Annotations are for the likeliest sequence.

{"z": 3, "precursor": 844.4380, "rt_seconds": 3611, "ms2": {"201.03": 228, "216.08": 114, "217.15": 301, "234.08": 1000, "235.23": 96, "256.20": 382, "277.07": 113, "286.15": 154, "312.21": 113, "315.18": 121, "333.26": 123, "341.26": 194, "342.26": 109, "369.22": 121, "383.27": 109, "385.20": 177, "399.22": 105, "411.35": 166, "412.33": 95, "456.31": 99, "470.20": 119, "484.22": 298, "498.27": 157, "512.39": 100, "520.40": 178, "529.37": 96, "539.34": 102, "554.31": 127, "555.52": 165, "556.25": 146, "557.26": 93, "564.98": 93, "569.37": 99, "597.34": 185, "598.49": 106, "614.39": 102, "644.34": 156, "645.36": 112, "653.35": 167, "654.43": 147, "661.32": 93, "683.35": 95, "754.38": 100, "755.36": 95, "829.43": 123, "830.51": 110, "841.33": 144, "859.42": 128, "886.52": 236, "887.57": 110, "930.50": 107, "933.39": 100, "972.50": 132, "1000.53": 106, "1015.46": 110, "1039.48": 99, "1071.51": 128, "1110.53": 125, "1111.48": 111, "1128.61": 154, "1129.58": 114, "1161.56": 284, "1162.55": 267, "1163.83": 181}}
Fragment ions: [(234.08, "y2 +TN"), (333.26, "y3 +V"), (644.34, "y6 +PTI"), (829.43, "y8 +GK"), (886.52, "y9 +G"), (1015.46, "y10 +E"), (1162.55, "y11 +M[+15.9949]"), (256.20, "b3 +VVG"), (369.22, "b4 +I"), (484.22, "b5 +D"), (597.34, "b6 +L"), (1128.61, "b12"), (614.39, "b13++ +V"), (216.08, "y2-H2O"), (217.15, "y2-NH3"), (315.18, "y3-H2O"), (754.38, "y7-H2O"), (1039.48, "b11-H2O"), (1110.53, "b12-H2O"), (341.26, "a4"), (456.31, "a5"), (569.37, "a6"), (887.57, "y9 M+1"), (1111.48, "b12-H2O M+1"), (1129.58, "b12 M+1")]
Best match: VVGIDLGTTNSAVAAM[+15.9949]EGGKPTIVTN (confidence 0.99)
Modifications: oxidation on M16 | Formula: C107H183N29O39S | Calculated mass: 2530.2949 Da | Explained intensity: 49% | Observed mass: 2530.292 Da

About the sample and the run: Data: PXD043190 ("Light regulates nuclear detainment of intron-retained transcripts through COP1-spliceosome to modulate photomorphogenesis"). The biological material was derived from Arabidopsis thaliana. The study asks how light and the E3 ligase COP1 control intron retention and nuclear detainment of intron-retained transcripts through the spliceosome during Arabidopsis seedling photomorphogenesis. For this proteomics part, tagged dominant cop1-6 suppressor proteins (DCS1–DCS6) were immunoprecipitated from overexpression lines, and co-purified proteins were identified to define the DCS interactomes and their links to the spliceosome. Experimental condition: genotype: DCS6 overexpression (YFP tag); treatment: immunoprecipitation bait DCS6 (YFP tag). The protease here was trypsin. Acquisition: HCD on Orbitrap Fusion. Fragment m/z values are accurate only to about 0.5.